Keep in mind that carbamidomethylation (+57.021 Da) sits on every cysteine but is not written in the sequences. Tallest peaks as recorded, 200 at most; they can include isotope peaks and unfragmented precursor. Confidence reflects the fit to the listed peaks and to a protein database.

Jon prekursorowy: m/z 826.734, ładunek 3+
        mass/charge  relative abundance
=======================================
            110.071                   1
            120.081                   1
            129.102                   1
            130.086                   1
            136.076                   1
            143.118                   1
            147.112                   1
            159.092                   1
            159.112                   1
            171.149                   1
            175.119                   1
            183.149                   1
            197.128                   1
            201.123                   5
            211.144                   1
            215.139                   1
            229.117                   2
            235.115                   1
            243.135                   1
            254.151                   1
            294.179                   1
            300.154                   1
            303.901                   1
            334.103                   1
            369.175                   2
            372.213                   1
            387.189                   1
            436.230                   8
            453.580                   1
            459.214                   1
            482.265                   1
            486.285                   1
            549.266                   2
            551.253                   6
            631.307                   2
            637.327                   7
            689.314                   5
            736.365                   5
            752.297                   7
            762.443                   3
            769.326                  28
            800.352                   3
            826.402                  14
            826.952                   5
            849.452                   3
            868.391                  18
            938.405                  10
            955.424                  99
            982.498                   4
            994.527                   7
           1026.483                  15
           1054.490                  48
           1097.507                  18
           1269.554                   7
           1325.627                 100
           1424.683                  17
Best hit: DLASIHPLFTDDVVSVW[Dioxidation]DFNR
Estimated confidence: 90%
Close rivals: n/a
Modified residues: dioxidation on W17; Chemical formula: C112H164N28O36; Calculated monoisotopic mass: 2477.1863 Da; Matched intensity: 80%; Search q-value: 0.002; Protein: argininosuccinate lyase (PPAR00522_LOCUS21119, A0A7S0VKC7); Protein positions: 451-471
Peak annotations:
imm. H 110.071
imm. F 120.081
imm. W 159.092
y1 175.119
internal-PL-CO 183.149
a2 201.123
internal-PL 211.144
b2 229.117
b3 300.154
internal-W[Dioxidation]D 334.103
b4-H2O 369.175
b4 387.189
y3 436.230
b5-H2O 482.265
y4 551.253
b6 637.327
internal-PLFTDD 689.314
y5-NH3 752.297
y5 769.326
y6 868.391
y7-NH3 938.405
y7 955.424
b9 994.527
y8 1054.490
b12 1325.627
b13 1424.683

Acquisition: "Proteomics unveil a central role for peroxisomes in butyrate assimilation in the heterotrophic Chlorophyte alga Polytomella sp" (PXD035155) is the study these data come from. The sample was sourced from Polytomella sp. SAG 198.80. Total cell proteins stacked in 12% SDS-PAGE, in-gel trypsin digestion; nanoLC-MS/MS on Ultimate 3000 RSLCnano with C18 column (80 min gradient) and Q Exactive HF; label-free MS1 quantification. Protein cleavage by trypsin. The data come from Q Exactive HF.